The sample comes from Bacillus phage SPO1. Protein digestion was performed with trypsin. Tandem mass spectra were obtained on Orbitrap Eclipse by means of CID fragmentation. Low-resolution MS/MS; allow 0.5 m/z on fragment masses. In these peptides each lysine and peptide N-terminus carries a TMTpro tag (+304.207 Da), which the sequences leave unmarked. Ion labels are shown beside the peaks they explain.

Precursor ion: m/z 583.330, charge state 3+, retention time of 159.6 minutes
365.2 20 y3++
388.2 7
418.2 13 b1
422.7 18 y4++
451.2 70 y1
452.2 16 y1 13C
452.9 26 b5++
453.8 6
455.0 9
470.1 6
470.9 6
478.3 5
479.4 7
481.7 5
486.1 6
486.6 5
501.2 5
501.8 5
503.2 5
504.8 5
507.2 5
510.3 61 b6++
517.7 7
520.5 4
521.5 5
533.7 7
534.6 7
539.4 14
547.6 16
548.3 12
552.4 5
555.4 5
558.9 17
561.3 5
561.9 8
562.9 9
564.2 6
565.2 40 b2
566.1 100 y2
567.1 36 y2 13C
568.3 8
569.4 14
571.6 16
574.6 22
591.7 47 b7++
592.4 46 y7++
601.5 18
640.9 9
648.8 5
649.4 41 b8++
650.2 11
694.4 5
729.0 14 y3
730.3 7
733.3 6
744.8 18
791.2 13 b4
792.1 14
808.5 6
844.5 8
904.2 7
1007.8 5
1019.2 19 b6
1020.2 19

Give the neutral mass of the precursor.
1746.968 Da, calculated as (m/z − 1.00728) × 3.

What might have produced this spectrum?
IFPEIDYDK [99%]

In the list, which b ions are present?
b1, b2, b4, b5, b6, b7 and b8.

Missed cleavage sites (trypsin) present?
Zero.